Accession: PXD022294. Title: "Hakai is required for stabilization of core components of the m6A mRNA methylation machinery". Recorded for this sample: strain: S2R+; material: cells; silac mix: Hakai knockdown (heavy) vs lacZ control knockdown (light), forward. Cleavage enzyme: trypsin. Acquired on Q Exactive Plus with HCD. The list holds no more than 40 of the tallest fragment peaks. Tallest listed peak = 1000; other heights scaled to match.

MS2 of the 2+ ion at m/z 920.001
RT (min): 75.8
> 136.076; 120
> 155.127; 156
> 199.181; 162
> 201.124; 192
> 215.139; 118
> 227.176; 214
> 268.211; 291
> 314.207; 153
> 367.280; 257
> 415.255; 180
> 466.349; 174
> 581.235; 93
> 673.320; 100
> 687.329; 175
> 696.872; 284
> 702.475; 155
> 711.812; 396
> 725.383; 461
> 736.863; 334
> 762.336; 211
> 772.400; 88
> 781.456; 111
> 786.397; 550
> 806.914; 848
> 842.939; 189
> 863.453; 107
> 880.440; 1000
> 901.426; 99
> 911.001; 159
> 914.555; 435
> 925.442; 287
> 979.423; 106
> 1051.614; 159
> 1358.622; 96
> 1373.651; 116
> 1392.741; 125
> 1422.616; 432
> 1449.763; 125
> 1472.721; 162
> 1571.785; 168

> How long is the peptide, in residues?
Residue count: 16.

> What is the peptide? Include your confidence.
LLYGPDEHPDHVVVIK[Label:13C(6)15N(2)]
Posterior probability: 0.99

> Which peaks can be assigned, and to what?
806.914 (y14²⁺); 786.397 (b14²⁺); 725.383 (y13²⁺); 914.555 (y8); 736.863 (b13²⁺); 268.211 (y2); 925.442 (b8); 696.872 (y12²⁺); 367.280 (y3); 227.176 (b2); 842.939 (b15²⁺); 687.329 (b12²⁺); 466.349 (y4); 1571.785 (b14); 1472.721 (b13); 199.181 (a2); 911.001 (precursor-H2O²⁺); 1051.614 (y9); 155.127 (y1); 702.475 (y6); 1392.741 (y12); 1449.763 (y13); 136.076 (immonium Y); 1373.651 (b12); 863.453 (y15²⁺)

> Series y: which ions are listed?
y1, y2, y3, y4, y6, y8, y9, y12, y13, y14 and y15.

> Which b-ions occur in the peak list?
b2, b8, b12, b13, b14 and b15.